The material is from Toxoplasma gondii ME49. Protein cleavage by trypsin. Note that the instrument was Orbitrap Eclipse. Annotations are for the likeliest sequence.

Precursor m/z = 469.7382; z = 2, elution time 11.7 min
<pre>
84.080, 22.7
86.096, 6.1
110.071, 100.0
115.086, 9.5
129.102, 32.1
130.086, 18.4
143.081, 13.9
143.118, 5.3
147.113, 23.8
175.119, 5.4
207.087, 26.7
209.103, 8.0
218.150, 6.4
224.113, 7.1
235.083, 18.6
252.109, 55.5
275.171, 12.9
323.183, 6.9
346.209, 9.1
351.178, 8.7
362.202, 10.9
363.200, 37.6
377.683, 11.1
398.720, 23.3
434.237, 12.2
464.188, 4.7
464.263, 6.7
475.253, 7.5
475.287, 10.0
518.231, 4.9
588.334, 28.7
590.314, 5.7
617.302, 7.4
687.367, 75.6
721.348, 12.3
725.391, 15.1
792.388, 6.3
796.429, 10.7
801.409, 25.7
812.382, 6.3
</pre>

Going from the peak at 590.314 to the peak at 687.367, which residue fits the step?
The residue matching the gap of 97.053 is proline (P), residue mass 97.053.

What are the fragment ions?
y1: 147.113
y2: 218.150
y3: 275.171
y4: 362.202
y5: 475.287
y6: 590.314
y7: 687.367
y8: 801.409
b2: 252.109
b4: 464.188
y1-H2O: 129.102
y1-NH3: 130.086
b2-NH3: 235.083
a2: 224.113
immonium K-NH3: 84.080
immonium L/I: 86.096
immonium H: 110.071

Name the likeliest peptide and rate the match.
HNPDLSGAK
Confidence: almost certain, 99%